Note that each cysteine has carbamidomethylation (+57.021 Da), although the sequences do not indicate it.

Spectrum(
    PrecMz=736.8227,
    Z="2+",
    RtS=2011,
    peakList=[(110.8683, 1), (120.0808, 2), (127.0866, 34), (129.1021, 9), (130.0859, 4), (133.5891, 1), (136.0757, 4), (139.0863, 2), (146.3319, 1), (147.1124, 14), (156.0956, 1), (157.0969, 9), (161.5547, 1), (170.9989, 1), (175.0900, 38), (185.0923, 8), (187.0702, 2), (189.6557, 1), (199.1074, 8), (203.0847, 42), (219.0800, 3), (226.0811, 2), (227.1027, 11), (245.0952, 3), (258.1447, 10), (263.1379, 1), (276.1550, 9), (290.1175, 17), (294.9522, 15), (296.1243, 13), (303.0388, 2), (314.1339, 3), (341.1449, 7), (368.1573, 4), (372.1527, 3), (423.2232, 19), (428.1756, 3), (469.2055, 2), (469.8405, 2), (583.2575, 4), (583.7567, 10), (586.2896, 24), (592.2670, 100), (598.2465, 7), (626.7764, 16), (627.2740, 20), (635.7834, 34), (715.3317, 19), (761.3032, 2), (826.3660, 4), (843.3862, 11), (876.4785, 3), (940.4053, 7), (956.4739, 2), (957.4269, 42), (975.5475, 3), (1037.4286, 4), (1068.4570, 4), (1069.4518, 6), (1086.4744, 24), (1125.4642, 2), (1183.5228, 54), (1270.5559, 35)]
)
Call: AMSPENQEYFEK
Chance of being right: 0.99
Modifications: none | Backbone bonds with an ion: 10 of 11 | Source protein: Rho-related BTB domain-containing protein 2 (RHOBTB2, Q9BYZ6) | Residues: 652-663 | Order taken from the database: A1-M2
Annotated peaks:
m/z 120.0808: imm. F
m/z 129.1021: y(1)-H2O
m/z 130.0859: y(1)-NH3
m/z 136.0757: imm. Y
m/z 147.1124: y(1)
m/z 157.0969: internal SP-CO
m/z 175.0900: a(2)
m/z 185.0923: internal SP
m/z 199.1074: internal PE-CO
m/z 203.0847: b(2)
m/z 219.0800: internal MS
m/z 227.1027: internal PE
m/z 258.1447: y(2)-H2O
m/z 276.1550: y(2)
m/z 290.1175: b(3)
m/z 296.1243: internal SPE-H2O
m/z 314.1339: internal SPE
m/z 341.1449: internal PEN
m/z 372.1527: internal ENQ
m/z 423.2232: y(3)
m/z 428.1756: internal SPEN
m/z 469.2055: internal PENQ
m/z 583.2575: y(9)-H2O^2
m/z 583.7567: y(9)-NH3^2
m/z 586.2896: y(4)
m/z 592.2670: y(9)^2
m/z 598.2465: internal PENQE
m/z 626.7764: y(10)-H2O^2
m/z 627.2740: y(10)-NH3^2
m/z 635.7834: y(10)^2
m/z 715.3317: y(5)
m/z 826.3660: y(6)-NH3
m/z 843.3862: y(6)
m/z 940.4053: y(7)-NH3
m/z 957.4269: y(7)
m/z 1068.4570: y(8)-H2O
m/z 1069.4518: y(8)-NH3
m/z 1086.4744: y(8)
m/z 1183.5228: y(9)
m/z 1270.5559: y(10)

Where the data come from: This one is from Homo sapiens. Enzyme used for proteolysis: trypsin. Fragmentation mode: HCD.